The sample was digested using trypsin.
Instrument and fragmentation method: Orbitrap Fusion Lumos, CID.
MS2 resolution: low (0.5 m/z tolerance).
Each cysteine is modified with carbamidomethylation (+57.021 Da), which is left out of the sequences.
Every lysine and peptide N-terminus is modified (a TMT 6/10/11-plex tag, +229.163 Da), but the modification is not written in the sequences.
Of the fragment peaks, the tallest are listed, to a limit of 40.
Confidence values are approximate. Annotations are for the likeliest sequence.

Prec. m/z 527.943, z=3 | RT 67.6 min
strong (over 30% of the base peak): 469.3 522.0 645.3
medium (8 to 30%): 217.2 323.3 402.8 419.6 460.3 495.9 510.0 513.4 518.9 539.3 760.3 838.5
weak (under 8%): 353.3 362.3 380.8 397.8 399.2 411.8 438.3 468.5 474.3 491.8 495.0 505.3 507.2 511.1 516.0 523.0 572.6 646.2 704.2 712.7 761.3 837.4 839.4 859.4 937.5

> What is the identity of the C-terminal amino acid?
Arginine, i.e. R.

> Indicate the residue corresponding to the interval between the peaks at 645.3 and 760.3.
For a gap of 115.0, the match is aspartate (D), with residue mass 115.0.

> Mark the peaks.
645.3	y6
323.3	y6^2+
760.3	y7 +D
380.8	y7^2+
859.4	y8 +V
438.3	b2 +AH
539.3	b3 +T
362.3	b5^2+ +PS
411.8	b6^2+ +V
937.5	b7 +D
469.3	b7^2+
513.4	y10-H2O^2+
402.8	b6-H2O^2+
460.3	b7-H2O^2+
646.2	y6 13C
761.3	y7 13C

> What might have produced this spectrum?
  AHTPSVDPSSQAR (confidence 0.99)

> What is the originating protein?
Dedicator of cytokinesis 8 (Dock8, A0A8I6A829), residues 321 to 333.

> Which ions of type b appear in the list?
b2, b3, b5, b6 and b7.

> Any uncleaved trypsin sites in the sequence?
Zero missed sites.

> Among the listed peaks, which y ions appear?
y6, y7 and y8.